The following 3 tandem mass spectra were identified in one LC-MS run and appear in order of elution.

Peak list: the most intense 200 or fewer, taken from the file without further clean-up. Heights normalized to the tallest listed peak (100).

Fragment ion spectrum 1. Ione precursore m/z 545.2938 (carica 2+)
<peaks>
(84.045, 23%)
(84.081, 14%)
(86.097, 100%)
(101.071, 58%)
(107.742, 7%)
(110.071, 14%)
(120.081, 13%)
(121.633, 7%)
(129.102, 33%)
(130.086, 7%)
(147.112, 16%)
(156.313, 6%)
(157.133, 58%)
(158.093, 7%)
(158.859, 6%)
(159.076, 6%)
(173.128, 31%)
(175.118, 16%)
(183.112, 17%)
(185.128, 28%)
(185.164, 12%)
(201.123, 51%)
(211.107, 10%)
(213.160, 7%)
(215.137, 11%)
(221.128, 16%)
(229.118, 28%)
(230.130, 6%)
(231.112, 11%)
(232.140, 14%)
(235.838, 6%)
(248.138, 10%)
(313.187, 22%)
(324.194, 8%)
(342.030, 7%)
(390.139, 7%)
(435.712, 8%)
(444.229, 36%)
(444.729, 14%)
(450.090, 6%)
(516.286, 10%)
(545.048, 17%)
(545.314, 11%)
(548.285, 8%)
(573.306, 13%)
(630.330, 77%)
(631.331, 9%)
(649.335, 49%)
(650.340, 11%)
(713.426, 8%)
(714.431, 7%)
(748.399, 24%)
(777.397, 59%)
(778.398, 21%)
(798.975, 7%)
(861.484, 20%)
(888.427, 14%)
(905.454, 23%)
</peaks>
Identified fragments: y1 175.118 | y2 232.140 | y5 516.286 | y6 573.306 | y7 630.330 | y8 777.397 | y9 905.454 | b2 185.128 | b3 313.187 | y1-NH3 158.093 | y9-NH3 888.427 | a2 157.133 | Imm-Q-NH3 84.045 | Imm-L/I 86.097 | Imm-Q 101.071 | Imm-F 120.081 | y7 isotope 631.331 | y8 isotope 778.398
Candidate: AIQFGGGNIGR (confident, 99%)

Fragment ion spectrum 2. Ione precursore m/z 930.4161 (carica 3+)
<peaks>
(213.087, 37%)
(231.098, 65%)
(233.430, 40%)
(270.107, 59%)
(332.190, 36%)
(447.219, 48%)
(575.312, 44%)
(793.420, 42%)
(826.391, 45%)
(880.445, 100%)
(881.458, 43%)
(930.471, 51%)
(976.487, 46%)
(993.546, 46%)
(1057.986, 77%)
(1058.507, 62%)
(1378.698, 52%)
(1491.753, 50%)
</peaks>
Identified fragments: y3 332.190 | y4 447.219 | y5 575.312 | y7 793.420 | y8 880.445 | y9 993.546 | y12 1378.698 | y13 1491.753 | y14 2+ 826.391 | y16 2+ 976.487 | y17 2+ 1057.986 | b3-H2O 270.107 | int ET-H2O 213.087 | int ET 231.098
Candidate: GETEEEYNWC[+57.0215]LEQQLSAFKDGQK (probable, 90%)

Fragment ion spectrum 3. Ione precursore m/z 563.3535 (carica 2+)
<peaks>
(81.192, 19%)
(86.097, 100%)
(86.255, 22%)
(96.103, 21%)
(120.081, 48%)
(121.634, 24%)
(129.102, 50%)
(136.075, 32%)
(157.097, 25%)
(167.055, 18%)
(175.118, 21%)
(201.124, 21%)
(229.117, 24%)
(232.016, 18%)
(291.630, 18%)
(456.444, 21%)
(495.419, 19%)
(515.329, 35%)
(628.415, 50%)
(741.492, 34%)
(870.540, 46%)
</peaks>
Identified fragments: y1 175.118 | y4 515.329 | y5 628.415 | y6 741.492 | y7 870.540 | b2 157.097 | a2 129.102 | int VE-CO 201.124 | int VE 229.117 | Imm-L/I 86.097
Candidate: GVVELLNLIR (confident, 99%)

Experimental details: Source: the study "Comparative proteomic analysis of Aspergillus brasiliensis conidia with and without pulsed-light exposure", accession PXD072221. The sample was sourced from Aspergillus brasiliensis CBS 101740. Shotgun proteomics compared Aspergillus brasiliensis conidia exposed to a high-fluence pulsed-light treatment (xenon lamp) with untreated conidia, to assess molecular alterations such as oxidative damage. Four biological replicates per condition, label-free. Conditions of this sample: strain: CBS 101740; material: conidia; treatment: untreated control; dose: 0 J/cm2. The digestion used trypsin. The instrument used was Q Exactive HF.